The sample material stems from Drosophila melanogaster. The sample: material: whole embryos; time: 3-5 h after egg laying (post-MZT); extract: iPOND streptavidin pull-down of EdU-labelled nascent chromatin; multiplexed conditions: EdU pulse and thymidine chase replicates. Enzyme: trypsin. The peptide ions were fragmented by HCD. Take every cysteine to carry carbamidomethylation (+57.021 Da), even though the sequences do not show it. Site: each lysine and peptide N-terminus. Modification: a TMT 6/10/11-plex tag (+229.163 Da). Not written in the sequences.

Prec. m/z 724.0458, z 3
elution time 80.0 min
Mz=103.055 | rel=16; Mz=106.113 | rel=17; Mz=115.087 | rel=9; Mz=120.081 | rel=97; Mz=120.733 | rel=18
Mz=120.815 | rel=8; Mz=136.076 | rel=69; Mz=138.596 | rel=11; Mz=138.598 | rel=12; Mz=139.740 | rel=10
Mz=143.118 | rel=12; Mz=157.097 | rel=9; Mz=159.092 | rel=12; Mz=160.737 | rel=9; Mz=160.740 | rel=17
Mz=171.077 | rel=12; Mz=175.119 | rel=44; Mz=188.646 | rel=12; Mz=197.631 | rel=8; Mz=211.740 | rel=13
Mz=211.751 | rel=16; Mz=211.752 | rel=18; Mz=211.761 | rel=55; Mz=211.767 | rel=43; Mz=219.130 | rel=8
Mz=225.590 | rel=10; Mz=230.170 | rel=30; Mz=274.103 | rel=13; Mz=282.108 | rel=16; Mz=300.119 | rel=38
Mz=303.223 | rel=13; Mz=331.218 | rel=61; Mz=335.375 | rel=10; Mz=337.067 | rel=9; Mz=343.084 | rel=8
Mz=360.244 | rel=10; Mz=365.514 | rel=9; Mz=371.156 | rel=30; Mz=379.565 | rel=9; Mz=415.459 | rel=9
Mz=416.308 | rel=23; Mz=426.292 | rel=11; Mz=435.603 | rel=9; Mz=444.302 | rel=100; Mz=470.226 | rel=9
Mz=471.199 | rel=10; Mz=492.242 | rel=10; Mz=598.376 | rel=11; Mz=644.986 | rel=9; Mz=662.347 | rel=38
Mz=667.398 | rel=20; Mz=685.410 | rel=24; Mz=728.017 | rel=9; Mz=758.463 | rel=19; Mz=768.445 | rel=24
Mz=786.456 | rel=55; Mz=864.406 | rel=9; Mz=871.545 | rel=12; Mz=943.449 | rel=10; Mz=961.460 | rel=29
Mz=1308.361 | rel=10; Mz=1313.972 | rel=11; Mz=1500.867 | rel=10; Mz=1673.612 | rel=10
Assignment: TIPGSTIFYPSDAVSTER 99%
PTMs: only the fixed ones | Calculated monoisotopic mass: 2169.1157 Da | Mass error: -0.0 ppm | Intensity explained: 61% | Protein match: transketolase (Tkt, Q9VHN7) | Location: 443-460 | Taxon: Drosophila melanogaster | Observed mass: 2169.116 Da | Order not shown by the fragments: P3-G4, I7-Y9, S11-D12, A13-V14, S15-E17
What each peak is:
- b2+, 444.302
- F immonium, 120.081
- Y immonium, 136.076
- b1+, 331.218
- b6+, 786.456
- y1+, 175.119
- y6+, 662.347
- int. PSD, 300.119
- int. PSDA, 371.156
- intact tag, 230.170
- y9+, 961.460
- b5+, 685.410
- b6-H2O+, 768.445
- a2+, 416.308
- b5-H2O+, 667.398
- a6+, 758.463
- int. PSD-H2O, 282.108
- int. SDA, 274.103
- a1+, 303.223
- b4+, 598.376
- b2-H2O+, 426.292
- y4+, 492.242
- y9-H2O+, 943.449
- y8+, 864.406
- int. PSDAV, 470.226